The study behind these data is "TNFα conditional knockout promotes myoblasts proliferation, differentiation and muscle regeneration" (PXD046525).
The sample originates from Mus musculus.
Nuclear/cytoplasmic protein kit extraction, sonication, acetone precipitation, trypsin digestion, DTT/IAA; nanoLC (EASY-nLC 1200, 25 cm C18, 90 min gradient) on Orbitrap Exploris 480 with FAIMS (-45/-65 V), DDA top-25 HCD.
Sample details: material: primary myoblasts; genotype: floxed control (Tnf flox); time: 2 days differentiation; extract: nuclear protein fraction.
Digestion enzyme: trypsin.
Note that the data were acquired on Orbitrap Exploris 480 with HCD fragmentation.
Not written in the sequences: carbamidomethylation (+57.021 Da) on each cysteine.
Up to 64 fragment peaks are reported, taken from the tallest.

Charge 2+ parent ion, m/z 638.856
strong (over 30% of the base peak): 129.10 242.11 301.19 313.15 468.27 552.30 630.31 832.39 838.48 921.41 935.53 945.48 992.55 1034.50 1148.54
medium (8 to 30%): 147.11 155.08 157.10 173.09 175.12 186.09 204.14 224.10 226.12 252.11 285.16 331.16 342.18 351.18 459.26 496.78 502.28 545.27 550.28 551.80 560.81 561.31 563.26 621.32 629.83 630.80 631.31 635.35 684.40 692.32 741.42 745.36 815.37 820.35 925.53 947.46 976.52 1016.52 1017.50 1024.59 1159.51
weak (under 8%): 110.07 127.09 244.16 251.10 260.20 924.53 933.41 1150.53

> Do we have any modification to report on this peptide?
No reportable modification.

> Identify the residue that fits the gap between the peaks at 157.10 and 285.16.
Gap of 128.06 observed, consistent with residue mass 128.06 for glutamine (Q).

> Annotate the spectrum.
129.10 → a2
468.27 → y10(2+)
992.55 → y11
552.30 → y12-NH3(2+)
935.53 → y10
838.48 → y9
301.19 → y3
313.15 → internal-GPTG
157.10 → b2
285.16 → b3
551.80 → y12-H2O(2+)
147.11 → y1
560.81 → y12(2+)
459.26 → y10-H2O(2+)
342.18 → b4
684.40 → y7
976.52 → b11
741.42 → y8
496.78 → y11(2+)
204.14 → y2

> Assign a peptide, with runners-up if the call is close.
- GVQGPPGPTGKPGK (confident, 99%)

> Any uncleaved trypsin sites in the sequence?
Missed sites: 0.

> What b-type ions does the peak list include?
b2, b3, b4 and b11.